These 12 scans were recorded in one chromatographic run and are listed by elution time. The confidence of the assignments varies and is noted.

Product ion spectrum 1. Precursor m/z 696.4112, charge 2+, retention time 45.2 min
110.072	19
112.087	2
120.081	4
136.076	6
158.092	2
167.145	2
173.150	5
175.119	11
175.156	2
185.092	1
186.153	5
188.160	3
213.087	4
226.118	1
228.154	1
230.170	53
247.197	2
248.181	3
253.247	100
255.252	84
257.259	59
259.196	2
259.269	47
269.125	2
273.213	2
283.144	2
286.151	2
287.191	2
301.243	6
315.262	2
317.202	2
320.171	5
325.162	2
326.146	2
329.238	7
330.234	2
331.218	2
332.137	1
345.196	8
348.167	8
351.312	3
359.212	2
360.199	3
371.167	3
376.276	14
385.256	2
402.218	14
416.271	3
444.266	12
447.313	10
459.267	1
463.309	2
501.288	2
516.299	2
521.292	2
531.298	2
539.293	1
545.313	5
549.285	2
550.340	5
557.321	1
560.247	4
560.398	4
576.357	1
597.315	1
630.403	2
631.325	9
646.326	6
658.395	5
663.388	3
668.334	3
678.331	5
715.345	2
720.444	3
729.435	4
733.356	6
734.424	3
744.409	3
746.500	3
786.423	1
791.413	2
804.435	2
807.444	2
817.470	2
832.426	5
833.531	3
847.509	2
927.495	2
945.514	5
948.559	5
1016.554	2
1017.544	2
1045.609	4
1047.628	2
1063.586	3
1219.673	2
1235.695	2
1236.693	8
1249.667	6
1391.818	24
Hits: {"[+229.1629]-VDTLASEAK[+229.1629]": 0.90}
Molecular formula: C55[13C]8H108N12[15N]2O20; Theoretical neutral mass: 1390.8073 Da; Protein match: Variant 2, succinate dehydrogenase (KIW84_073334, A0A9D4VQX5); Residues: 126-134; Species: Pisum sativum; Order taken from the database: none
Peaks accounted for: 376.276 y1 | 447.313 y2 | 576.357 y3 | 663.388 y4 | 734.424 y5 | 847.509 y6 | 948.559 y7 | 1063.586 y8 | 329.238 b1 | 444.266 b2 | 545.313 b3 | 658.395 b4 | 729.435 b5 | 945.514 b7 | 1016.554 b8 | 927.495 b7-H2O | 301.243 a1 | 416.271 a2 | 630.403 a4 | 1391.818 prec | 230.170 tag ion
Apparently also in the isolation window: [+229.1629]-SAQDIANTELPPTHPIR [z=3] - 175.119 y1 | 385.256 y3 | 516.299 b3 | 631.325 b4 | 744.409 b5 | 817.470 y7

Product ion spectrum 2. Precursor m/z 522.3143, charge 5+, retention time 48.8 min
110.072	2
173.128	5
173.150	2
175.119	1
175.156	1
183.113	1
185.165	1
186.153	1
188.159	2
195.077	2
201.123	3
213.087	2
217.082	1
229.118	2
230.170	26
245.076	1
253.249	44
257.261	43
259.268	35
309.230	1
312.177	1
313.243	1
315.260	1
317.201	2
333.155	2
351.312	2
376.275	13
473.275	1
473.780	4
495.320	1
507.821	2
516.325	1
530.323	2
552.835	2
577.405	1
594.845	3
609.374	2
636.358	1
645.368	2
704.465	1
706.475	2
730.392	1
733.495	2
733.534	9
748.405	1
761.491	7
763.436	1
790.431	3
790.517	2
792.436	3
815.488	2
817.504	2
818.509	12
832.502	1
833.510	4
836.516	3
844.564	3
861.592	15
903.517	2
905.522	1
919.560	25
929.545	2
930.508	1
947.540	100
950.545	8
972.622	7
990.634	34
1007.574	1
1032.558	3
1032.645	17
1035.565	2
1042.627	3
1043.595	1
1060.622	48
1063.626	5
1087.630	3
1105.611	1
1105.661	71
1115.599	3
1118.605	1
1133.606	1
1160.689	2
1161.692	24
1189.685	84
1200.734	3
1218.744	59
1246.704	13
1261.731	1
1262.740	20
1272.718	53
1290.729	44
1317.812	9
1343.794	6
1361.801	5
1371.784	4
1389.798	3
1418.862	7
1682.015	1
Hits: {"[+229.1629]-SSK[+229.1629]GELETVLDEQK[+229.1629]K[+229.1629]": 0.99}
Molecular formula: C103[13C]16H203N23[15N]4O36; Theoretical neutral mass: 2606.5302 Da; Protein match: p54 protein (p54, O49927); Residues: 246-260; Species: Pisum sativum; Order taken from the database: S2-K3, E5-E7
Peaks accounted for: 376.275 y1 | 733.534 y2 | 861.592 y3 | 990.634 y4 | 1105.661 y5 | 1218.744 y6 | 1317.812 y7 | 1418.862 y8 | 317.201 b1 | 761.491 b3 | 818.509 b4 | 1189.685 b7 | 1290.729 b8 | 1389.798 b9 | 844.564 y3-NH3 | 972.622 y4-H2O | 1200.734 y6-H2O | 929.545 b5-H2O | 1042.627 b6-H2O | 1272.718 b8-H2O | 1371.784 b9-H2O | 733.495 a3 | 790.517 a4 | 1161.692 a7 | 1262.740 a8 | 1361.801 a9 | 173.128 int TV-CO | 183.113 int TV-H2O | 201.123 int TV | 217.082 int DE-CO | 229.118 int LD | 245.076 int DE | 730.392 int DEQK[+229.1629] | 230.170 tag ion

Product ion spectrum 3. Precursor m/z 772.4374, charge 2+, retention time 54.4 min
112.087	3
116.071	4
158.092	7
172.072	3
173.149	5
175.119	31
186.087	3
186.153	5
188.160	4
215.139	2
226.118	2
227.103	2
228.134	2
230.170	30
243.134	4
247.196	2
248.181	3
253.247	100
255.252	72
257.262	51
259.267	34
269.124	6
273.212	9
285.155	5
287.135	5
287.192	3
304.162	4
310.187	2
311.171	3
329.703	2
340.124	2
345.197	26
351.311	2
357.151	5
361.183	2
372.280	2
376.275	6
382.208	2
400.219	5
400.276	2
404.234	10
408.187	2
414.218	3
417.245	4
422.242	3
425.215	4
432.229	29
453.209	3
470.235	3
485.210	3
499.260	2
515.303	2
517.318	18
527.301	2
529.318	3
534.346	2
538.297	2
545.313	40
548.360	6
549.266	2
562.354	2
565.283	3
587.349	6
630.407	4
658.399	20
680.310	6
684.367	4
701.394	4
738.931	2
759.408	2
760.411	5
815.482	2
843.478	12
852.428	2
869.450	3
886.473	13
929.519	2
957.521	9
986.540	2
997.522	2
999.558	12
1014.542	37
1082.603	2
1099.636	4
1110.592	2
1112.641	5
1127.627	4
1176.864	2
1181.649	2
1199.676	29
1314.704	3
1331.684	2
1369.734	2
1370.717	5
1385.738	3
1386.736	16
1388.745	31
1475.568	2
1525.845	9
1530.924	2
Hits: {"[+229.1629]-DSLINANGLIER": 0.50, "[+229.1629]-DSLINANGIIER": 0.50}
These differ only by I and L, which have the same mass.
Peaks accounted for (best match): 175.119 y1 | 304.162 y2 | 417.245 y3 | 587.349 y5 | 701.394 y6 | 886.473 y8 | 999.558 y9 | 1112.641 y10 | 1199.676 y11 | 345.197 b1 | 432.229 b2 | 545.313 b3 | 658.399 b4 | 843.478 b6 | 957.521 b7 | 1014.542 b8 | 1127.627 b9 | 158.092 y1-NH3 | 287.135 y2-NH3 | 400.219 y3-NH3 | 684.367 y6-NH3 | 869.450 y8-NH3 | 414.218 b2-H2O | 527.301 b3-H2O | 997.522 b8-NH3 | 1110.592 b9-NH3 | 404.234 a2 | 517.318 a3 | 815.482 a6 | 986.540 a8 | 1099.636 a9 | 285.155 int NGL | 357.151 int NANG | 112.087 immonium R-NH3 | 230.170 tag ion

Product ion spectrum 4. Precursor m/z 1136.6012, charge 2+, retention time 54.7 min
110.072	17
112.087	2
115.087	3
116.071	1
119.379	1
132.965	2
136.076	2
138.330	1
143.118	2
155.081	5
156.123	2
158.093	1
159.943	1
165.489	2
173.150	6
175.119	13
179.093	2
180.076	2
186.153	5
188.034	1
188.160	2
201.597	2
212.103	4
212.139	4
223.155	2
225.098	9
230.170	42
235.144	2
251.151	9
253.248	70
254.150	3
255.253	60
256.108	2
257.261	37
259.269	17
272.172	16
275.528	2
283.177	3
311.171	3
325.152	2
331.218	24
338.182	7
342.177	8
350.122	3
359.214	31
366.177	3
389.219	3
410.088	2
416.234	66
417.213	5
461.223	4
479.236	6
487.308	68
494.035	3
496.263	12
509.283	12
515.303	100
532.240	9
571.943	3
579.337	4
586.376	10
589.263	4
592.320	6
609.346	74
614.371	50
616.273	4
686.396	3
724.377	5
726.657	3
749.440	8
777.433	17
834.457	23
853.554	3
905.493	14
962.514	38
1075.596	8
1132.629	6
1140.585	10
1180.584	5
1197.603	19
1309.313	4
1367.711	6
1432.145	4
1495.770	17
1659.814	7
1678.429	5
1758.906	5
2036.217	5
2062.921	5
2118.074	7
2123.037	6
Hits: {"[+229.1629]-EGVVYGAGIGPGVYDIHSPR": 0.99}
Molecular formula: C100[13C]4H159N26[15N]O30; Theoretical neutral mass: 2271.1851 Da; Protein match: 5-methyltetrahydropteroyltriglutamate--homocysteine S-methyltransferase (KIW84_032937, A0A068LJH6); Residues: 685-704; Species: Pisum sativum; Order taken from the database: P11-Y14, H17-S18
Peaks accounted for: 175.119 y1 | 272.172 y2 | 496.263 y4 | 609.346 y5 | 724.377 y6 | 1140.585 y10 | 1197.603 y11 | 1367.711 y13 | 1495.770 y15 | 359.214 b1 | 416.234 b2 | 515.303 b3 | 614.371 b4 | 777.433 b5 | 834.457 b6 | 905.493 b7 | 962.514 b8 | 1075.596 b9 | 1132.629 b10 | 158.093 y1-NH3 | 342.177 y3-NH3 | 479.236 y4-NH3 | 592.320 y5-NH3 | 1180.584 y11-NH3 | 331.218 a1 | 487.308 a3 | 586.376 a4 | 749.440 a5 | 155.081 int GP | 212.103 int GPG | 223.155 int IH-CO | 225.098 int HS | 251.151 int IH | 254.150 int PGV | 311.171 int GPGV | 338.182 int IHS | 366.177 int DIH | 417.213 int PGVY | 532.240 int PGVYD | 110.072 immonium H | 112.087 immonium R-NH3 | 136.076 immonium Y | 230.170 tag ion

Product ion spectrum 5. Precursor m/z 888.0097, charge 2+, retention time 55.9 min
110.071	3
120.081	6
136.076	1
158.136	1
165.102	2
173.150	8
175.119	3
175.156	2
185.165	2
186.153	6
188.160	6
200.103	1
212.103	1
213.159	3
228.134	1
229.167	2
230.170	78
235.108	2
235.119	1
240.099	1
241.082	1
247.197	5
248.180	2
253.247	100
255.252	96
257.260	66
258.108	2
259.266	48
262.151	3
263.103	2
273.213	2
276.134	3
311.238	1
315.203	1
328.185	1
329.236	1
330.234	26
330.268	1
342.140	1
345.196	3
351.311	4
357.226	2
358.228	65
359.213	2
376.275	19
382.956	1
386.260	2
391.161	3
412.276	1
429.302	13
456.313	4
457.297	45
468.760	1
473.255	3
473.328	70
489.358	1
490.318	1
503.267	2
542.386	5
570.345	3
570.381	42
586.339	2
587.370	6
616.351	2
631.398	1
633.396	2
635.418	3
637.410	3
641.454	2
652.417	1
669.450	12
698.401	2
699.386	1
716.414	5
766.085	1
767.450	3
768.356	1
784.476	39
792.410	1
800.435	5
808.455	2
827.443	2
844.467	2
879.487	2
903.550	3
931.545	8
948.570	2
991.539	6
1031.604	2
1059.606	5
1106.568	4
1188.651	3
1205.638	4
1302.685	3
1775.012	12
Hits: {"[+229.1629]-QVLVDFQENPK[+229.1629]": 0.99}
Molecular formula: C75[13C]8H133N17[15N]2O23; Theoretical neutral mass: 1774.0031 Da; Protein match: Hsp70-Hsp90 organizing protein 2 (KIW84_025240, A0A9D4YIN8); Residues: 543-553; Species: Pisum sativum; Order taken from the database: none
Peaks accounted for: 376.275 y1 | 473.328 y2 | 587.370 y3 | 716.414 y4 | 844.467 y5 | 991.539 y6 | 1106.568 y7 | 1205.638 y8 | 358.228 b1 | 457.297 b2 | 570.381 b3 | 669.450 b4 | 784.476 b5 | 931.545 b6 | 1059.606 b7 | 1188.651 b8 | 1302.685 b9 | 570.345 y3-NH3 | 698.401 y4-H2O | 699.386 y4-NH3 | 827.443 y5-NH3 | 652.417 b4-NH3 | 767.450 b5-NH3 | 330.234 a1 | 429.302 a2 | 542.386 a3 | 641.454 a4 | 903.550 a6 | 1031.604 a7 | 879.487 prec-NH3²⁺ | 1775.012 prec | 185.165 int VL-CO | 212.103 int NP | 213.159 int VL | 235.108 int DF-CO | 240.099 int QE-H2O | 258.108 int QE | 263.103 int DF | 276.134 int FQ | 328.185 int LVD | 391.161 int DFQ | 120.081 immonium F | 230.170 tag ion

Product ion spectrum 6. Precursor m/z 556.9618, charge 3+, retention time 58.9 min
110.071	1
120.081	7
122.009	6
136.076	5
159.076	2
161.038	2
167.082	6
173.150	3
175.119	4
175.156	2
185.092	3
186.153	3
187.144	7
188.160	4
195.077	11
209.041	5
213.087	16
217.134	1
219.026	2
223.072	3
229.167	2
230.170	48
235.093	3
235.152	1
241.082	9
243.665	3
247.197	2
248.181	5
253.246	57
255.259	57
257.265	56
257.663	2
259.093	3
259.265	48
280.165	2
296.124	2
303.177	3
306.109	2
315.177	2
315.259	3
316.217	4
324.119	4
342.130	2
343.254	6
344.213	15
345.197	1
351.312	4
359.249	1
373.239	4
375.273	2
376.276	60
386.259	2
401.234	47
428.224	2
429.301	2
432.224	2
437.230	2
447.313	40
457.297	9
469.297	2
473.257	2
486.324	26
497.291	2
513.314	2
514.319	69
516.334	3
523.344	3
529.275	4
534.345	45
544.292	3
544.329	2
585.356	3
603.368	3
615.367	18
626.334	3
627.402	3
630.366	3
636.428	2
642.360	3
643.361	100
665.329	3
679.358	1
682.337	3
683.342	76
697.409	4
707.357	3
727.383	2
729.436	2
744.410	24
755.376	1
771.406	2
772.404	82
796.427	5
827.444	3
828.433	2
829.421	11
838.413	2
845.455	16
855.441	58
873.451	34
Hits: {"[+229.1629]-NGLEETIC[+45.9877]SAK[+229.1629]": 0.90}
Peaks accounted for: 376.276 y1 | 447.313 y2 | 534.345 y3 | 683.342 y4 | 796.427 y5 | 344.213 b1 | 401.234 b2 | 514.319 b3 | 643.361 b4 | 772.404 b5 | 873.451 b6 | 359.249 y1-NH3 | 429.301 y2-H2O | 516.334 y3-H2O | 665.329 y4-H2O | 497.291 b3-NH3 | 626.334 b4-NH3 | 755.376 b5-NH3 | 855.441 b6-H2O | 316.217 a1 | 373.239 a2 | 486.324 a3 | 615.367 a4 | 744.410 a5 | 845.455 a6 | 159.076 int SA | 241.082 int EE-H2O | 259.093 int EE | 230.170 tag ion

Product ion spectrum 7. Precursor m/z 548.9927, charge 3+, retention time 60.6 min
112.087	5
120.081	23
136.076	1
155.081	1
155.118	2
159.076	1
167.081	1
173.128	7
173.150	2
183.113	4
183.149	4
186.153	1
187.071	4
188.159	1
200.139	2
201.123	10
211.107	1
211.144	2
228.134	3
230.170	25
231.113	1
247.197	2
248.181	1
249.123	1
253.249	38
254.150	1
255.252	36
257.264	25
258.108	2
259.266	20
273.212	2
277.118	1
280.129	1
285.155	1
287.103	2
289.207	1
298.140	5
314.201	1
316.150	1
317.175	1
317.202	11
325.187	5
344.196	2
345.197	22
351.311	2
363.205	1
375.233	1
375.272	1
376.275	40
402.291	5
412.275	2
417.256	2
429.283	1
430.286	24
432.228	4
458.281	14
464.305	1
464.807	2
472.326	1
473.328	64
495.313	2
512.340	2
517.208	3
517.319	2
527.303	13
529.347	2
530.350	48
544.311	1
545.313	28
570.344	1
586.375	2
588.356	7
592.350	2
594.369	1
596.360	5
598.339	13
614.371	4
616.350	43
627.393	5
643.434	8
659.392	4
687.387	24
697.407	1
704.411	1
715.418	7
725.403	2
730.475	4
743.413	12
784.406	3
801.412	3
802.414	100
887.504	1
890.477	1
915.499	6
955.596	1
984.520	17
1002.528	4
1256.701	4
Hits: {"[+229.1629]-DISAADLSLGPK[+229.1629]": 0.99}
Molecular formula: C67[13C]8H127N15[15N]2O23; Theoretical neutral mass: 1643.9500 Da; Protein match: Glutathione S-transferase dhar3 (KIW84_053562, A0A9D4WTA4); Residues: 197-208; Species: Pisum sativum; Order taken from the database: none
Peaks accounted for: 376.275 y1 | 473.328 y2 | 530.350 y3 | 643.434 y4 | 345.197 b1 | 458.281 b2 | 545.313 b3 | 616.350 b4 | 687.387 b5 | 802.414 b6 | 915.499 b7 | 1002.528 b8 | 512.340 y3-H2O | 527.303 b3-H2O | 598.339 b4-H2O | 784.406 b6-H2O | 984.520 b8-H2O | 317.202 a1 | 430.286 a2 | 517.319 a3 | 588.356 a4 | 659.392 a5 | 887.504 a7 | 155.081 int GP | 159.076 int SA | 173.128 int IS-CO | 183.113 int IS-H2O | 187.071 int AD | 201.123 int IS | 258.108 int AAD | 298.140 int DLS-H2O | 316.150 int DLS | 230.170 tag ion

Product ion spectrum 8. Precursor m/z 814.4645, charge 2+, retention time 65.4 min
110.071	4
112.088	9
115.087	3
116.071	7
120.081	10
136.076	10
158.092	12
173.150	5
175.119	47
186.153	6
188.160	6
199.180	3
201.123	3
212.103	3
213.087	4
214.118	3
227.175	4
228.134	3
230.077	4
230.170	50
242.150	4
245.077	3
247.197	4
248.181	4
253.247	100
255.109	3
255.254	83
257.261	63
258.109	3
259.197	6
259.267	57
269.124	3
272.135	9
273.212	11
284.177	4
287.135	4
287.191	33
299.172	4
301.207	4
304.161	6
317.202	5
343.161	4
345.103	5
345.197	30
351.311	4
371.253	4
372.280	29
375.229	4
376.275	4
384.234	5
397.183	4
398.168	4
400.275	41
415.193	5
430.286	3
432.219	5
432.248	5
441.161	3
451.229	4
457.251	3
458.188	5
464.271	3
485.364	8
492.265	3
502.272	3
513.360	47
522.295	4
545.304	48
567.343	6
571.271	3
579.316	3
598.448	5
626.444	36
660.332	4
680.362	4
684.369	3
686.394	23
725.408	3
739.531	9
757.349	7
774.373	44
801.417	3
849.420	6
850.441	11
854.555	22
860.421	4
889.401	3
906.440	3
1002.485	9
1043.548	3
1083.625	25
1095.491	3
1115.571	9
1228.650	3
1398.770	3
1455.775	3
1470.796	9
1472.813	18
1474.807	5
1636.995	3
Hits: {"[+229.1629]-GLLLLDNDIQER": 0.99}
Molecular formula: C68[13C]4H123N18[15N]O23; Theoretical neutral mass: 1626.9144 Da; Protein match: Homoserine dehydrogenase (KIW84_053268, A0A9D4WQ07); Residues: 327-338; Species: Pisum sativum; Order taken from the database: none
Peaks accounted for: 175.119 y1 | 304.161 y2 | 432.219 y3 | 545.304 y4 | 660.332 y5 | 774.373 y6 | 889.401 y7 | 1002.485 y8 | 1115.571 y9 | 1228.650 y10 | 287.191 b1 | 400.275 b2 | 513.360 b3 | 626.444 b4 | 739.531 b5 | 854.555 b6 | 1083.625 b8 | 158.092 y1-NH3 | 287.135 y2-NH3 | 415.193 y3-NH3 | 757.349 y6-NH3 | 259.197 a1 | 372.280 a2 | 485.364 a3 | 598.448 a4 | 343.161 int LDN | 345.103 int DND | 458.188 int LDND | 112.088 immonium R-NH3 | 230.170 tag ion

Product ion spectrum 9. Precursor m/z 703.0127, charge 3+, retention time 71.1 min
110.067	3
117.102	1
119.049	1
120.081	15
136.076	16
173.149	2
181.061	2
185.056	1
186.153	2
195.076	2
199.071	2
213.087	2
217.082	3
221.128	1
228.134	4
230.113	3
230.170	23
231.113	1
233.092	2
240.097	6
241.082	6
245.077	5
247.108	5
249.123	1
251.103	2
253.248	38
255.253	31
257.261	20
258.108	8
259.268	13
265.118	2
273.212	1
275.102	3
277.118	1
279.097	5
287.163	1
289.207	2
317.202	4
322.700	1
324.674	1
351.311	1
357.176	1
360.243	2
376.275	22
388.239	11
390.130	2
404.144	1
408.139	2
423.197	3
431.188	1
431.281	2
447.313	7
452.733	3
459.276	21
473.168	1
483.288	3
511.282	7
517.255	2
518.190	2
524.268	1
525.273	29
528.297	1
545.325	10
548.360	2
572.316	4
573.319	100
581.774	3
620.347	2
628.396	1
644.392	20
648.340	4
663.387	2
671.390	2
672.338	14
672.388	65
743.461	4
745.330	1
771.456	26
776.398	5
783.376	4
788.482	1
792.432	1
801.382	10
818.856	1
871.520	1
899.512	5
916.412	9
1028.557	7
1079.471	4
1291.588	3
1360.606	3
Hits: {"[+229.1629]-SAANVVQEYDEFC[+45.9877]K[+229.1629]": 0.90}
Protein match: Poly [ADP-ribose] polymerase (KIW84_074439, A0A9D4VTX5); Residues: 54-67; Species: Pisum sativum
Peaks accounted for: 376.275 y1 | 525.273 y2 | 672.338 y3 | 801.382 y4 | 916.412 y5 | 1079.471 y6 | 317.202 b1 | 388.239 b2 | 459.276 b3 | 573.319 b4 | 672.388 b5 | 771.456 b6 | 899.512 b7 | 1028.557 b8 | 783.376 y4-H2O | 289.207 a1 | 360.243 a2 | 431.281 a3 | 545.325 a4 | 644.392 a5 | 743.461 a6 | 871.520 a7 | 217.082 int DE-CO | 228.134 int VQ | 230.113 int QE-CO | 240.097 int QE-H2O | 245.077 int DE | 249.123 int EF-CO | 251.103 int YD-CO | 258.108 int QE | 277.118 int EF | 279.097 int YD | 357.176 int VQE | 390.130 int EYD-H2O | 408.139 int EYD | 120.081 immonium F | 136.076 immonium Y | 230.170 tag ion

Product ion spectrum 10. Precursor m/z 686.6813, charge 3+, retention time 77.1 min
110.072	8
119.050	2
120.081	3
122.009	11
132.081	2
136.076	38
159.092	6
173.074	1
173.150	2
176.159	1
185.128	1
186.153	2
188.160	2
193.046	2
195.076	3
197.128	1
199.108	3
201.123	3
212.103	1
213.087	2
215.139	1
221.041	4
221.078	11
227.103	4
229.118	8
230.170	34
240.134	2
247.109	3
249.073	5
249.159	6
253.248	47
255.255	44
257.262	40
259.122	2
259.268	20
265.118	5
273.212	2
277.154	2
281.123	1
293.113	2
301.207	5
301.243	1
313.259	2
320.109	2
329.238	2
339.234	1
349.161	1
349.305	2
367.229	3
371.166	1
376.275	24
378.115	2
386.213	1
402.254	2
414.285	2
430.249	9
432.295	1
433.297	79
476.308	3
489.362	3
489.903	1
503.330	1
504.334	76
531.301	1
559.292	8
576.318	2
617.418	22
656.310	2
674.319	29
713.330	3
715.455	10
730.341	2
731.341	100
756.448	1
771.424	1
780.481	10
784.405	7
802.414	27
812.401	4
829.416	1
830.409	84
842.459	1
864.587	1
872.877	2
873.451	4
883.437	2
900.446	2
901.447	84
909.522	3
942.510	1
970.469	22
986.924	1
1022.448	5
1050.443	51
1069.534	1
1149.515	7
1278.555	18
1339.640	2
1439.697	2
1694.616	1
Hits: {"[+229.1629]-AEEDGVAC[+45.9877]VEYLAGK[+229.1629]": 0.90}
Protein match: Dihydrolipoyl dehydrogenase, mitochondrial (LPD, P31023); Residues: 359-373; Species: Pisum sativum
Peaks accounted for: 376.275 y1 | 433.297 y2 | 504.334 y3 | 617.418 y4 | 780.481 y5 | 909.522 y6 | 301.207 b1 | 430.249 b2 | 559.292 b3 | 674.319 b4 | 731.341 b5 | 830.409 b6 | 901.447 b7 | 1050.443 b8 | 1149.515 b9 | 1278.555 b10 | 656.310 b4-H2O | 713.330 b5-H2O | 812.401 b6-H2O | 883.437 b7-H2O | 273.212 a1 | 402.254 a2 | 531.301 a3 | 802.414 a6 | 873.451 a7 | 1022.448 a8 | 185.128 int LA | 193.046 int AC[+45.9877]-CO | 201.123 int VE-CO | 221.041 int AC[+45.9877] | 221.078 int C[+45.9877]V-CO | 229.118 int VE | 249.073 int C[+45.9877]V | 249.159 int YL-CO | 265.118 int EY-CO | 277.154 int YL | 293.113 int EY | 320.109 int VAC[+45.9877] | 378.115 int C[+45.9877]VE | 136.076 immonium Y | 230.170 tag ion

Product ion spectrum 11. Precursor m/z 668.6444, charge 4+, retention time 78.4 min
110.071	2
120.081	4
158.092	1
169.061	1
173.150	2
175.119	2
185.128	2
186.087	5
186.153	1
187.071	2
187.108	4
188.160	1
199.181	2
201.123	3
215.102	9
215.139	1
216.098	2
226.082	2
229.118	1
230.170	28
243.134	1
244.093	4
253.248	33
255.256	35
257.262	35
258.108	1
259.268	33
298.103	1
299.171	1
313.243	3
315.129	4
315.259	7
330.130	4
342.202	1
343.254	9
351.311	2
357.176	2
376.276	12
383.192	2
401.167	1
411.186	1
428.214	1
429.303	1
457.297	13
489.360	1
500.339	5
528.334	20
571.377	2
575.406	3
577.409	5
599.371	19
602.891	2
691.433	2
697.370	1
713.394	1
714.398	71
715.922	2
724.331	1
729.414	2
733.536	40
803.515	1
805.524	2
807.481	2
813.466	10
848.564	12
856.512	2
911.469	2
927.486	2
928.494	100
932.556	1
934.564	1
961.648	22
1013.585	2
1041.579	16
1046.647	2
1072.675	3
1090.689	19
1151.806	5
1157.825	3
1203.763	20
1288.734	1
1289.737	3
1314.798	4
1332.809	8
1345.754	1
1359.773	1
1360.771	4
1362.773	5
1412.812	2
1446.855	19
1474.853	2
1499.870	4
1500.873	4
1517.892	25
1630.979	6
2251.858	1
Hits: {"[+229.1629]-INAADVDIIANELELDK[+229.1629]K[+229.1629]": 0.99}
Molecular formula: C110[13C]12H206N25[15N]3O37; Theoretical neutral mass: 2670.5412 Da; Order taken from the database: none
Peaks accounted for: 376.276 y1 | 733.536 y2 | 848.564 y3 | 961.648 y4 | 1090.689 y5 | 1203.763 y6 | 1332.809 y7 | 1446.855 y8 | 1517.892 y9 | 1630.979 y10 | 343.254 b1 | 457.297 b2 | 528.334 b3 | 599.371 b4 | 714.398 b5 | 813.466 b6 | 928.494 b7 | 1041.579 b8 | 1072.675 y5-H2O | 1314.798 y7-H2O | 1500.873 y9-NH3 | 807.481 y10-NH3²⁺ | 697.370 b5-NH3 | 911.469 b7-NH3 | 315.259 a1 | 429.303 a2 | 500.339 a3 | 571.377 a4 | 1013.585 a8 | 158.092 int NA-CO | 185.128 int IA | 186.087 int NA | 187.071 int AD | 187.108 int DV-CO | 201.123 int DI-CO | 215.102 int DV | 215.139 int EL-CO | 216.098 int NE-CO | 226.082 int NE-H2O | 229.118 int DI | 243.134 int EL | 244.093 int NE | 258.108 int AAD | 299.171 int IAN | 315.129 int ANE | 330.130 int DVD | 342.202 int DII | 357.176 int NEL | 401.167 int ADVD | 428.214 int IANE | 230.170 tag ion

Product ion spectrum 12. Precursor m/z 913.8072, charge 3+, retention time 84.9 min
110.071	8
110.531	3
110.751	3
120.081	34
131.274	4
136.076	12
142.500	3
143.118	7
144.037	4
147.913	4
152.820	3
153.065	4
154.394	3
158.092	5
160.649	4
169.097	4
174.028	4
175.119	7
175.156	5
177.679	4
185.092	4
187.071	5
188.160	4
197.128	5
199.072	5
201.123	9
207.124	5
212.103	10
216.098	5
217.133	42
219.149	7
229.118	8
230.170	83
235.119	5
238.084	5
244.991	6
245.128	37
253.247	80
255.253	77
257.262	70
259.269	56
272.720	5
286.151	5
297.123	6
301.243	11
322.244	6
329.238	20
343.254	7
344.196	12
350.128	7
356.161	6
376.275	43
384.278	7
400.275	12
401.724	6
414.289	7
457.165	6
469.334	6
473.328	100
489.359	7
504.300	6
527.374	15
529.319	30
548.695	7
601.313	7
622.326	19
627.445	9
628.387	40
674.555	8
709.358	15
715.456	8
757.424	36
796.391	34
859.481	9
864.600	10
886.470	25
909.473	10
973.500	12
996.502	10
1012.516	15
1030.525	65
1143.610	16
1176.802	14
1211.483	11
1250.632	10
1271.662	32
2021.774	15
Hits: {"[+229.1629]-VAEVEESGIQPFVESLSSC[+45.9877]PK[+229.1629]": 0.90}
Protein match: Aldehyde dehydrogenase domain-containing protein (KIW84_041706, A0A9D5ASE6); Residues: 81-101; Species: Pisum sativum
Peaks accounted for: 376.275 y1 | 473.328 y2 | 622.326 y3 | 709.358 y4 | 796.391 y5 | 909.473 y6 | 996.502 y7 | 329.238 b1 | 400.275 b2 | 529.319 b3 | 628.387 b4 | 757.424 b5 | 886.470 b6 | 973.500 b7 | 1030.525 b8 | 1143.610 b9 | 1271.662 b10 | 1012.516 b8-H2O | 301.243 a1 | 201.123 int SL | 217.133 int PF-CO | 229.118 int EV | 245.128 int PF | 344.196 int PFV | 120.081 immonium F | 230.170 tag ion

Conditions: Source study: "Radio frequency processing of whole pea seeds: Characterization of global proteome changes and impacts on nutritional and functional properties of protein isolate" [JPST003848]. organism=Lathyrus oleraceus subsp. oleraceus. The sample: material: seed protein isolate. Digestion enzyme: trypsin. Analysis was carried out on Q Exactive.